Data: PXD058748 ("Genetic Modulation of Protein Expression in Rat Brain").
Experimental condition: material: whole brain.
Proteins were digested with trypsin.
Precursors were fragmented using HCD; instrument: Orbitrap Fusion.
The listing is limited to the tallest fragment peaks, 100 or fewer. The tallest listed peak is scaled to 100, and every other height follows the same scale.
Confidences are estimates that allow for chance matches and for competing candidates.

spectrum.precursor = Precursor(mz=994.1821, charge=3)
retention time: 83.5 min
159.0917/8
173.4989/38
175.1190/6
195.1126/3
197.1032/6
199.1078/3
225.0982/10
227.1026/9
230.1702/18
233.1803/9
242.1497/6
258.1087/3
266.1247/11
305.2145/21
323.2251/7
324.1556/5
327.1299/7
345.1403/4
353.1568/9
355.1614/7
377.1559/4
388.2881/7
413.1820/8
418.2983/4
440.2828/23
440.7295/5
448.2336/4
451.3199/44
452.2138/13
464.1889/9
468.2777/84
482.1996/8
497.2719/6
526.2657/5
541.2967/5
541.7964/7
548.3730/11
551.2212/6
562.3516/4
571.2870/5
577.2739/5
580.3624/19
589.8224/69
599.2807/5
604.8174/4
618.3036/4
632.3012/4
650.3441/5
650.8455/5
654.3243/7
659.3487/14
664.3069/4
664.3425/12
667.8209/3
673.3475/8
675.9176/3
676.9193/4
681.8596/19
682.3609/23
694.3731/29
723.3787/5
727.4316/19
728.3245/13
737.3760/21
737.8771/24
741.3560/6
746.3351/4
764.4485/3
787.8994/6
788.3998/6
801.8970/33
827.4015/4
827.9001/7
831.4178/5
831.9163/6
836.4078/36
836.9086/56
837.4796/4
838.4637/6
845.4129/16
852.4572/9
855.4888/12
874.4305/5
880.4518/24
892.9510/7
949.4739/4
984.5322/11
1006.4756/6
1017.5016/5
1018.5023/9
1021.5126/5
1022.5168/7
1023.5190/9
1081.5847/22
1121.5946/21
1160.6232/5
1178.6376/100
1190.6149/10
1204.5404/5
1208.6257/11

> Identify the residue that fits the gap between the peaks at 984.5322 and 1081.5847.
Gap 97.0525: proline (P), residue mass 97.0528.

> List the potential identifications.
(tmtpro)-YPEWLQSHQESIPPEQFEK(tmtpro) [99%]

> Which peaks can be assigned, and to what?
m/z 451.3199: y1+
m/z 580.3624: y2+
m/z 727.4316: y3+
m/z 855.4888: y4+
m/z 984.5322: y5+
m/z 1081.5847: y6+
m/z 541.2967: y6++
m/z 1178.6376: y7+
m/z 589.8224: y7++
m/z 468.2777: b1+
m/z 694.3731: b3+
m/z 880.4518: b4+
m/z 1121.5946: b6+
m/z 1208.6257: b7+
m/z 673.3475: b8++
m/z 737.3760: b9++
m/z 801.8970: b10++
m/z 845.4129: b11++
m/z 562.3516: y2-H2O+
m/z 837.4796: y4-H2O+
m/z 838.4637: y4-NH3+
m/z 1160.6232: y7-H2O+
m/z 1190.6149: b7-H2O+
m/z 664.3425: b8-H2O++
m/z 836.4078: b11-H2O++
m/z 892.9510: b12-H2O++
m/z 440.2828: a1+
m/z 852.4572: a4+
m/z 195.1126: int. PP
m/z 197.1032: int. SH-CO
m/z 199.1078: int. PE-CO
m/z 225.0982: int. SH
m/z 227.1026: int. PE
m/z 242.1497: int. LQ
m/z 258.1087: int. QE
m/z 266.1247: int. HQ
m/z 324.1556: int. PPE
m/z 327.1299: int. QES-H2O
m/z 345.1403: int. QES
m/z 353.1568: int. QSH
m/z 355.1614: int. PEQ
m/z 413.1820: int. PEW
m/z 452.2138: int. PPEQ
m/z 482.1996: int. SHQE
m/z 526.2657: int. PEWL
m/z 599.2807: int. PPEQF
m/z 654.3243: int. PEWLQ
m/z 728.3245: int. PPEQFE
m/z 741.3560: int. PEWLQS
m/z 159.0917: immonium W
m/z 305.2145: cleaved tag
m/z 737.8771: b9++ M+1
m/z 836.9086: b11-H2O++ M+1

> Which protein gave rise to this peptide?
Peroxisomal biogenesis factor 19 (Pex19, Q9QYU1), residues 199 to 217 (other genes whose proteins hold it: 2).

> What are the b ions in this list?
b1, b3, b4, b6, b7, b8, b9, b10 and b11.

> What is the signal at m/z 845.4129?
m/z 845.4129 is b11++: the first 11 residues (YPEWLQSHQES), charge 2+.